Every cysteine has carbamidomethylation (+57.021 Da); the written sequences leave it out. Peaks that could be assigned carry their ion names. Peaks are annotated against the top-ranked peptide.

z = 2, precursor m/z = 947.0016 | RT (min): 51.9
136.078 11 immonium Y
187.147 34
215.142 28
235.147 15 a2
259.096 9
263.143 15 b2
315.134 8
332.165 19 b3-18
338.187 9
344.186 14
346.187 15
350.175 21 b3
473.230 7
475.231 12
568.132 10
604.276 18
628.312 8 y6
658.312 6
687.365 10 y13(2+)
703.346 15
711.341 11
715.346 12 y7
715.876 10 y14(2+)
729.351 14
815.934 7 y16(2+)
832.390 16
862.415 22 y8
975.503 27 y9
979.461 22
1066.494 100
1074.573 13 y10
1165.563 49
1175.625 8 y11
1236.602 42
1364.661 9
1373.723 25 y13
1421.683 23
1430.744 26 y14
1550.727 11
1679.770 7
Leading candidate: VYSLGPTTVIFSGADTHK
Reliability: 99%
Precursor mass error: +10.9 ppm
Matched intensity: 34%
From protein: DUF1827 domain-containing protein (CKN69_08050, A0A2R7ZZC8)
Position in protein: 28-45
Organism: Carnobacterium divergens
Order not shown by the fragments: V1-Y2, P6-T7, G13-K18
Further peaks fit a co-eluting peptide: TLEEGQAVSFEVEEGNR/2 at m/z 947.46, with b2 215.142, b3 344.186, y3 346.187, b4 473.230, y4 475.231, y5 604.276, b6 658.312, y6 703.346, b7 729.351, y7 832.390, y8 979.461, y9 1066.494, y10 1165.563, y11 1236.602, y12 1364.661, y13 1421.683, y14 1550.727, y15 1679.770

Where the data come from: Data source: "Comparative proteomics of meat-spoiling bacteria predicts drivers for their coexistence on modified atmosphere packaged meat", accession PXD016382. The sample: material: bacterial cells; medium: meat simulation medium; time: exponential growth phase. Cleavage enzyme: trypsin. The measurements used Q Exactive HF-X as the mass spectrometer and HCD for fragmentation.